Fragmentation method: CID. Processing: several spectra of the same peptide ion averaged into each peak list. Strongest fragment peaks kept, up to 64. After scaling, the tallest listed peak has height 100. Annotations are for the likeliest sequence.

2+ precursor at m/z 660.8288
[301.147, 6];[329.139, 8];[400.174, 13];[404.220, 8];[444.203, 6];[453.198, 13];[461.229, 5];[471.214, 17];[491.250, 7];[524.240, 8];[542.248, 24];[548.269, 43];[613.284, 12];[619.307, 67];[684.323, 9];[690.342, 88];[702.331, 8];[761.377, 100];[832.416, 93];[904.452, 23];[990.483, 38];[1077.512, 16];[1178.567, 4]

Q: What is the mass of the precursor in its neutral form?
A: 1319.643 Da, from (m/z − 1.00728) × 2.

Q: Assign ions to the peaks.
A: 404.220 y(4), 491.250 y(5), 548.269 y(6), 619.307 y(7), 690.342 y(8), 761.377 y(9), 832.416 y(10), 990.483 y(12), 1077.512 y(13), 1178.567 y(14), 702.331 b(9), 400.174 b(5)-18, 471.214 b(6)-18, 542.248 b(7)-18, 613.284 b(8)-18, 684.323 b(9)-18, 301.147 int(SAAA)

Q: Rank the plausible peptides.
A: AATSSAAAAAGSGATR (prob. 0.99)

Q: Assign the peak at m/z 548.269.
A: At m/z 548.269 the ion is y(6), which denotes the last 6 residues (GSGATR), charge 1+.

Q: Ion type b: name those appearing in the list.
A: b9.